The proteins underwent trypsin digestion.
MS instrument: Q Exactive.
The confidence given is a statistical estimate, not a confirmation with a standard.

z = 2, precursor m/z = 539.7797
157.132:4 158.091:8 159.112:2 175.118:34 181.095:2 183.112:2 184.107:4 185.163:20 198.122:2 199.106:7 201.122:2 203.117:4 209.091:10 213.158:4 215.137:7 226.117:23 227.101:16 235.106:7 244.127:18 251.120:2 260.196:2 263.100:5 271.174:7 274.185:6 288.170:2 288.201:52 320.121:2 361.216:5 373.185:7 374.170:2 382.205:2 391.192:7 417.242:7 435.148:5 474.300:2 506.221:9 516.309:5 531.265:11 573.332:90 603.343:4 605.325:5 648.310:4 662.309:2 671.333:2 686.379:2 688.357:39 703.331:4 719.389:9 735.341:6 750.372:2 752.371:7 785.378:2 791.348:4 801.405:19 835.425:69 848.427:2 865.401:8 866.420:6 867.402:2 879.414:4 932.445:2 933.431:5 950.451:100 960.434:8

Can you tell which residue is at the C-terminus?
It is arginine (R).

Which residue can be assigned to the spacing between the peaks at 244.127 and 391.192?
The residue mass of phenylalanine (F) is 147.068, which matches the gap of 147.065.

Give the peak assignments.
175.118: y(1) +R; 288.201: y(2) +L; 417.242: y(3) +E; 516.309: y(4) +V; 573.332: y(5) +G; 688.357: y(6) +D; 835.425: y(7) +F; 950.451: y(8) +D; 244.127: b(2) +KD; 391.192: b(3) +F; 506.221: b(4) +D; 662.309: b(6) +GV; 791.348: b(7) +E; 158.091: y(1)-NH3; 271.174: y(2)-NH3; 671.333: y(6)-NH3; 932.445: y(8)-H2O; 933.431: y(8)-NH3; 226.117: b(2)-H2O; 227.101: b(2)-NH3; 373.185: b(3)-H2O; 374.170: b(3)-NH3; 531.265: precursor-NH3²⁺; 235.106: int. DF-CO; 263.100: int. DF; 320.121: int. FDG; 435.148: int. DFDG

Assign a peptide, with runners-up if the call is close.
KDFDGVELR (confident, 99%)

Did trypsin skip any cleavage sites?
The chain stayed uncut after K1, which makes 1.

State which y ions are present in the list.
y1, y2, y3, y4, y5, y6, y7 and y8.